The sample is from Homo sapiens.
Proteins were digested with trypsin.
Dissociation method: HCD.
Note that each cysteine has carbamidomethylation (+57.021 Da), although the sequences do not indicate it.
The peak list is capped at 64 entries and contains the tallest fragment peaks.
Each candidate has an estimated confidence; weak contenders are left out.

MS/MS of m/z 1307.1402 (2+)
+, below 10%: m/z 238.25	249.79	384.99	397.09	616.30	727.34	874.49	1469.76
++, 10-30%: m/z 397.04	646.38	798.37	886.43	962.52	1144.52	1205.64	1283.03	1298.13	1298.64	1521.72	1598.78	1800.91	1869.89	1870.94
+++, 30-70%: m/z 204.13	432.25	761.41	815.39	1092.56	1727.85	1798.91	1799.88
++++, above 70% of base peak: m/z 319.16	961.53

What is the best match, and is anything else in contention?
AQNSTELAAEEYTLMSIDTIIN[Deamidated]GK, confident, 99%

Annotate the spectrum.
y2 at 204.13; y3 at 319.16; y4 at 432.25; y6 at 646.38; b7-NH3 at 727.34; y7 at 761.41; b8-NH3 at 798.37; b8 at 815.39; y8 at 874.49; b9 at 886.43; y9 at 961.53; y10 at 1092.56; b11 at 1144.52; y11 at 1205.64; parent-H2O²⁺ at 1298.13; parent-NH3²⁺ at 1298.64; y13 at 1469.76; b14 at 1521.72; y14 at 1598.78; y15 at 1727.85